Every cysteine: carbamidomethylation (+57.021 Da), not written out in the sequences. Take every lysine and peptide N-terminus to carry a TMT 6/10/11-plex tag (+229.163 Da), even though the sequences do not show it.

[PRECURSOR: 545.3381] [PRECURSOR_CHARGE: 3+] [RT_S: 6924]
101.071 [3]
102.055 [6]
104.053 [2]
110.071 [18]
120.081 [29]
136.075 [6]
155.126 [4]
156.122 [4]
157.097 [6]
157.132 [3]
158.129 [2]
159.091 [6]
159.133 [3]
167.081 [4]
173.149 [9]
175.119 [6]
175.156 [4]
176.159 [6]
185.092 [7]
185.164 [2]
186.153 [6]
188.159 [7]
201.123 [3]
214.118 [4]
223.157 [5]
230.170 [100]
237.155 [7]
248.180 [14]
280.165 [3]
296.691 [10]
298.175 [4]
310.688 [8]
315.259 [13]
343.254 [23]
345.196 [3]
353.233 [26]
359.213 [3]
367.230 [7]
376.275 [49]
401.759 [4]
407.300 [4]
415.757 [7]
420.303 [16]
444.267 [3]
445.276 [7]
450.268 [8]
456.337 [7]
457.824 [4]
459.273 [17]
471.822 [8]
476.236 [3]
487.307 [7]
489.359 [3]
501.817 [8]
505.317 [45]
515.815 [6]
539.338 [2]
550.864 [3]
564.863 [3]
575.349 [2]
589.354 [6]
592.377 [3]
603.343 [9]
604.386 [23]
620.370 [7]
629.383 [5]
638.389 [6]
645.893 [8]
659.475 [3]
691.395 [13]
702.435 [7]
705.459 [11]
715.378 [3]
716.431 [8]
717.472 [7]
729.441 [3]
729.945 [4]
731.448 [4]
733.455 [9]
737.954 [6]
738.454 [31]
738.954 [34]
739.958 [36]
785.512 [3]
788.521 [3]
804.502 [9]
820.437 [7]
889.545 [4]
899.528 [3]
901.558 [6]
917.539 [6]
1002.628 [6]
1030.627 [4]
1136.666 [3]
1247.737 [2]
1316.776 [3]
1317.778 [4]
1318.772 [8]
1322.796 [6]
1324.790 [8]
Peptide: RSFIPSLVEK, 0.99
Elemental formula: C70[13C]8H130N16[15N]2O19; Calculated monoisotopic mass: 1632.9969 Da; Mass error: -2.7 ppm; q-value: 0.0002; Taxon: Mus musculus; Neutral mass: 1632.992 Da; Order not shown by the fragments: R1-S2
Matched peaks: 102.06 immonium E | 120.08 immonium F | 230.17 intact tag | 237.16 b2++ | 280.17 internal IPS-H2O | 298.18 internal IPS | 310.69 b3++ | 367.23 b4++ | 376.28 y1 | 415.76 b5++ | 450.27 b6-H2O++ | 459.27 b6++ | 487.31 y2-H2O | 505.32 y2 | 515.82 b7++ | 539.34 p-H2O+++ | 592.38 a3 | 603.34 b3-NH3 | 604.39 y3 | 620.37 b3 | 705.46 a4 | 716.43 b4-NH3 | 717.47 y4 | 733.46 b4 | 804.50 y5 | 889.55 a6 | 899.53 b6-H2O | 901.56 y6 | 917.54 b6 | 1002.63 a7 | 1030.63 b7

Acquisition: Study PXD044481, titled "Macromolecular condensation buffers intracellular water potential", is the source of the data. This sample is of Mus musculus origin. The sample: material: primary lung fibroblasts; tmt channels: control, hypoosmotic, hyperosmotic, low temperature, high temperature (duplicates) mixed in one run. The sample was digested using trypsin. Tandem mass spectra were obtained on Q Exactive by means of HCD fragmentation.